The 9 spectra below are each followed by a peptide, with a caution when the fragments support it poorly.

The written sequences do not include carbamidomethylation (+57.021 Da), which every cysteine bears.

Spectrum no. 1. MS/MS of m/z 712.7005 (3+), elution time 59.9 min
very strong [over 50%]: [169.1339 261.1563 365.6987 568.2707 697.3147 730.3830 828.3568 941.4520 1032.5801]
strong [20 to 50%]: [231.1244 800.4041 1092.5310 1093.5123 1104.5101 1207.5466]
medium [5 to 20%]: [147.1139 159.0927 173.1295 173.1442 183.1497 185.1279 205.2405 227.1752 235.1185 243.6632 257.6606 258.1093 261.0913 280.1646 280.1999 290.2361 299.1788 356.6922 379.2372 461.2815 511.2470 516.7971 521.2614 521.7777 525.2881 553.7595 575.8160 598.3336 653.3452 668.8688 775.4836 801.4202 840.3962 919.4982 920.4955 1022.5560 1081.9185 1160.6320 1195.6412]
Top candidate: IKHPVSLEQYLMEGSYNK
Est. probability: 0.99
Fragment assignments:
147.1139 → y1
235.1185 → internal-HP
258.1093 → internal-EQ
261.0913 → internal-ME
261.1563 → y2
379.2372 → b7-18^2
511.2470 → y4
516.7971 → b9^2
568.2707 → y5
598.3336 → b10^2
697.3147 → y6
775.4836 → b7
828.3568 → y7
941.4520 → y8
1032.5801 → b9
1104.5101 → y9
1195.6412 → b10

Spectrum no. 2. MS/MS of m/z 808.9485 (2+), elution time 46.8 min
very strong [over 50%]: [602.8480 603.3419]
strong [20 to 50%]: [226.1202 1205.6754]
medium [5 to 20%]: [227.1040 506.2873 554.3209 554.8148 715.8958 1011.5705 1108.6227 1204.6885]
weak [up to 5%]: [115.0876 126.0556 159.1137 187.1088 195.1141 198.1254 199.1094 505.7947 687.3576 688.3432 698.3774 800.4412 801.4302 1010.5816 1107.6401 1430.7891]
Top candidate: SVPQPPPLLQQQ(+0.98)QR
Est. probability: 0.20
Runners-up: SVPQPPPLLQ(+0.98)QQQR [0.20]; SVPQPPPLLQQ(+0.98)QQR [0.20]; SVPQ(+0.98)PPPLLQQQQR [0.15]
The peaks do not settle the modification site.
Fragment assignments (best match):
159.1137 → a2
187.1088 → b2
195.1141 → internal-PP
198.1254 → internal-PQ-28
226.1202 → internal-PQ
506.2873 → y8^2
554.8148 → y9^2
603.3419 → y10^2
688.3432 → y5
715.8958 → y12^2
800.4412 → parent-17^2
801.4302 → y6
1011.5705 → y8
1108.6227 → y9
1205.6754 → y10
1430.7891 → y12

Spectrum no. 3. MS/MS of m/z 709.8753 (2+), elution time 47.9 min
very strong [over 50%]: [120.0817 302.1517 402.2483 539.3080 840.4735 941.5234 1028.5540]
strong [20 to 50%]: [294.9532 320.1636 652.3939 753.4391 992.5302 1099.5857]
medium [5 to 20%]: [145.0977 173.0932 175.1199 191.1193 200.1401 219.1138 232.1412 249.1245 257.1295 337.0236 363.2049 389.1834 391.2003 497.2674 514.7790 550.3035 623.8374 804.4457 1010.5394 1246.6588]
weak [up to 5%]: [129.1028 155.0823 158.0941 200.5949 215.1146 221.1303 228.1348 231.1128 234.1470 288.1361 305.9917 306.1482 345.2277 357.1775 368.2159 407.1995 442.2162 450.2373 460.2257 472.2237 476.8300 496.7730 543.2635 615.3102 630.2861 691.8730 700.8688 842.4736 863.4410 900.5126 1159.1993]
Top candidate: ATFASTSTLHGLGR
Est. probability: 0.99
Fragment assignments:
120.0817 → immonium F
145.0977 → a2
155.0823 → b2-18
158.0941 → y1-17
173.0932 → b2
175.1199 → y1
191.1193 → internal-FA-28
215.1146 → y2-17
219.1138 → internal-FA
221.1303 → internal-TF-28
228.1348 → internal-GLG
231.1128 → internal-TF-18
232.1412 → y2
249.1245 → internal-TF
288.1361 → internal-FAS-18
302.1517 → b3-18
306.1482 → internal-FAS
320.1636 → b3
345.2277 → y3
363.2049 → a4
368.2159 → y7-18^2
391.2003 → b4
402.2483 → y4
460.2257 → b5-18
514.7790 → y10^2
539.3080 → y5
550.3035 → y11^2
623.8374 → y12^2
652.3939 → y6
700.8688 → parent-18^2
753.4391 → y7
840.4735 → y8
941.5234 → y9
1010.5394 → y10-18
1028.5540 → y10
1099.5857 → y11
1246.6588 → y12

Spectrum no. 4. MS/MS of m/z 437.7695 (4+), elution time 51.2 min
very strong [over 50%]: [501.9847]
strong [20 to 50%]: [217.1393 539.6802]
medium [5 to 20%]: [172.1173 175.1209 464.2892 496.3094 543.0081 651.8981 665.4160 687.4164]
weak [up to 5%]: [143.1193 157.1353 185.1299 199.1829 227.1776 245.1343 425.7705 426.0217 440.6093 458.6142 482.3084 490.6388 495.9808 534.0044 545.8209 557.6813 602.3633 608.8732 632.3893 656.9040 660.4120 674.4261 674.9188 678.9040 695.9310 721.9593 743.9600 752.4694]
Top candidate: MILAVLYRRKNSKR
Est. probability: 0.90
Fragment assignments:
157.1353 → internal-LA-28
175.1209 → y1
185.1299 → internal-LA
199.1829 → internal-IL-28
217.1393 → a2
227.1776 → internal-IL
245.1343 → b2
440.6093 → y10^3
464.2892 → y11^3
501.9847 → y12^3
539.6802 → y13^3
545.8209 → y8-17^2
602.3633 → y9-17^2
632.3893 → y5
651.8981 → y10-17^2
660.4120 → y10^2
687.4164 → y11-17^2
695.9310 → y11^2
743.9600 → y12-17^2
752.4694 → y12^2

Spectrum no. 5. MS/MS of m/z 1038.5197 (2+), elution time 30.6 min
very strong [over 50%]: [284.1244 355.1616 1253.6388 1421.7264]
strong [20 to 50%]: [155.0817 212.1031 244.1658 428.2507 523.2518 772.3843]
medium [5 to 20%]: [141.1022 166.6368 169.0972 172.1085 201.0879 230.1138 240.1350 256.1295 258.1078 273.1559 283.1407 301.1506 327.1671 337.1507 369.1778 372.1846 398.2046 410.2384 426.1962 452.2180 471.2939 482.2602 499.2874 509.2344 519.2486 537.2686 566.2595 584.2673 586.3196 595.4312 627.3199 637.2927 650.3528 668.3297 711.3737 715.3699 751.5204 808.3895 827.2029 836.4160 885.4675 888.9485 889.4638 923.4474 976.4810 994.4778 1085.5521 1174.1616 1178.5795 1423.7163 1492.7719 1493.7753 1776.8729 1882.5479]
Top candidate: ATGAPGEAPAPAAELGESAPSPK
Est. probability: 0.99
Fragment assignments:
141.1022 → internal-AP-28
155.0817 → b2-18
169.0972 → internal-AP
201.0879 → internal-EA
212.1031 → b3-18
230.1138 → b3
240.1350 → internal-APA
244.1658 → y2
256.1295 → internal-SAP
258.1078 → internal-GEA
273.1559 → a4
283.1407 → b4-18
284.1244 → internal-PGE
301.1506 → b4
327.1671 → internal-TGAP
355.1616 → internal-APGE
369.1778 → internal-EAPA
398.2046 → b5
410.2384 → y4-18
428.2507 → y4
452.2180 → internal-PGEAP
482.2602 → y5-17
499.2874 → y5
523.2518 → internal-PGEAPA
537.2686 → internal-PAPAAE
566.2595 → b7-18
584.2673 → b7
586.3196 → y6
627.3199 → y13^2
637.2927 → b8-18
711.3737 → y15^2
715.3699 → y7
772.3843 → y8
885.4675 → y9
994.4778 → y22-17^2
1085.5521 → y11
1253.6388 → y13
1421.7264 → y15
1492.7719 → y16
1493.7753 → y16 M+1

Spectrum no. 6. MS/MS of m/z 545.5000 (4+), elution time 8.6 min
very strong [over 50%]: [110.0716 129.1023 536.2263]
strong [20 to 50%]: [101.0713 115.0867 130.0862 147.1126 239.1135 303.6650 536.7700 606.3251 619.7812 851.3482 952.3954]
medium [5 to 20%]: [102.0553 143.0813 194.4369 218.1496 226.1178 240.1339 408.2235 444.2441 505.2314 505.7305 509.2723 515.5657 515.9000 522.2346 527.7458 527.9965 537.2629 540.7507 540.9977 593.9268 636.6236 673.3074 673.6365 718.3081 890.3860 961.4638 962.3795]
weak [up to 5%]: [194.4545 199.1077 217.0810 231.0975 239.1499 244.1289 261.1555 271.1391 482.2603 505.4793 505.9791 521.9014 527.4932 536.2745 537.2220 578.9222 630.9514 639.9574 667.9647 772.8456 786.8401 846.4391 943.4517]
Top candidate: AAQKTDTSHHDQDHPTFNK as its M+1 isotope
Est. probability: 0.60
Runners-up: AAQ(+0.98)KTDTSHHDQDHPTFNK [0.30]
A deamidated peptide is hard to tell from a heavier isotope of the unmodified one.
Fragment assignments (best match):
101.0713 → immonium Q
110.0716 → immonium H
115.0867 → a2
129.1023 → y1-18
130.0862 → y1-17
143.0813 → b2
147.1126 → y1
199.1077 → internal-PT
217.0810 → internal-TD
244.1289 → y2-17
261.1555 → y2
271.1391 → b3
303.6650 → y5^2
408.2235 → y3
509.2723 → y4
521.9014 → y13^3
522.2346 → y13^3 M+1
527.4932 → y18^4
527.7458 → y18^4 M+1
527.9965 → y18^4 M+2
540.7507 → parent-18^4
540.9977 → parent-17^4
593.9268 → y15^3
606.3251 → y5
619.7812 → y10^2
636.6236 → y16^3
639.9574 → b17^3
718.3081 → b13^2
786.8401 → b14^2
890.3860 → y15^2

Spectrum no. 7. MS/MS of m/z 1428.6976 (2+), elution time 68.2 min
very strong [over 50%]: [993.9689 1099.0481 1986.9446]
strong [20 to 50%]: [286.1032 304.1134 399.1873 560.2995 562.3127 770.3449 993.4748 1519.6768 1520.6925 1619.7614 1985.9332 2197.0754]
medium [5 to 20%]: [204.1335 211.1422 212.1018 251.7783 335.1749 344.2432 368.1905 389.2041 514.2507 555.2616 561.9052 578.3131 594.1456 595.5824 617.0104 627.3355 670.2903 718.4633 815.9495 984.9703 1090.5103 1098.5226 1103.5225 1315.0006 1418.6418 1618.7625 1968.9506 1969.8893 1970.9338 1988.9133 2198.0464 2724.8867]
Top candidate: DKSDTIPIPN(+0.98)GVVTNNSGYITNGYMGK
Est. probability: 0.85
Fragment assignments:
204.1335 → y2
286.1032 → internal-SDT-18
304.1134 → internal-SDT
335.1749 → y3
555.2616 → y5
770.3449 → y7
984.9703 → y19-18^2
993.9689 → y19^2
1090.5103 → y21-17^2
1099.0481 → y21^2
1103.5225 → y10
1418.6418 → y13
1519.6768 → y14
1520.6925 → y14 M+1
1618.7625 → y15
1968.9506 → y19-18
1969.8893 → y19-17
1986.9446 → y19
2197.0754 → y21

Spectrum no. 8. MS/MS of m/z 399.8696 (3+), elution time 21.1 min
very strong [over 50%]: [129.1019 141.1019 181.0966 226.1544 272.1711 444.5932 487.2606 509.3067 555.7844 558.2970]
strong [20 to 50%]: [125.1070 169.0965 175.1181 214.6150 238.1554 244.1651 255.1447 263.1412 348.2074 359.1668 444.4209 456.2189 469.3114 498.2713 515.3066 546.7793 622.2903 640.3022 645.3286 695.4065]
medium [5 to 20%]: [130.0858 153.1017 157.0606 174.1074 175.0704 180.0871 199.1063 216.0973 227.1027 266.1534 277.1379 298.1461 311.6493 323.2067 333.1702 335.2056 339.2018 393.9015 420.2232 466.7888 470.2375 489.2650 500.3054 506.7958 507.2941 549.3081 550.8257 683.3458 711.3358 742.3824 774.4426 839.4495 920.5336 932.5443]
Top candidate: SDRPPSASQPR
Est. probability: 0.99
Fragment assignments:
175.0704 → a2
175.1181 → y1
180.0871 → b3^2
216.0973 → internal-SQ
255.1447 → y2-17
272.1711 → y2
277.1379 → b5^2
311.6493 → b6-18^2
359.1668 → b3
420.2232 → y8^2
456.2189 → b4
470.2375 → y4-17
487.2606 → y4
489.2650 → y9-18^2
498.2713 → y9^2
546.7793 → y10-18^2
555.7844 → y10^2
558.2970 → y5
622.2903 → b6-18
640.3022 → b6
645.3286 → y6
683.3458 → a7
711.3358 → b7
742.3824 → y7

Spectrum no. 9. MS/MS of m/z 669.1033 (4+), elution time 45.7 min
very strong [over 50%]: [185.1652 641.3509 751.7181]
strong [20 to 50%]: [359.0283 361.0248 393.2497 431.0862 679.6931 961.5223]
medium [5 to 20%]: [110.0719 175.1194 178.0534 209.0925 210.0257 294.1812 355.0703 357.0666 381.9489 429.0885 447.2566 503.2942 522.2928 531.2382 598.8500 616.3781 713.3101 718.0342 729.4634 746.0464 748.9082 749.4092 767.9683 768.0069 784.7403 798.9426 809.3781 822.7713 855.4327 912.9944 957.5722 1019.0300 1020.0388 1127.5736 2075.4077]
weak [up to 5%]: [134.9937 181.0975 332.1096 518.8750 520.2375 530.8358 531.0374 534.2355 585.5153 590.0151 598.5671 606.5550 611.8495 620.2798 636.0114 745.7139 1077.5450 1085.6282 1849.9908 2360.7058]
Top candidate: (-17.03)-QPLVTDDPTQVHHHQEVILVQTR
Est. probability: 0.99
Fragment assignments:
110.0719 → immonium H
175.1194 → y1
181.0975 → a2
209.0925 → b2
294.1812 → a3
332.1096 → internal-TDD
503.2942 → y4
522.2928 → b5
611.8495 → y10^2
616.3781 → y5
641.3509 → y16^3
679.6931 → y17^3
718.0342 → y18^3
729.4634 → y6
748.9082 → y12^2
751.7181 → y19^3
784.7403 → y20^3
912.9944 → y15^2
957.5722 → y8
961.5223 → y16^2
1019.0300 → y17^2
1077.5450 → b19-17^2
1085.6282 → y9

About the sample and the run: The sample under study is from Homo sapiens. The experiment used HCD for fragmentation.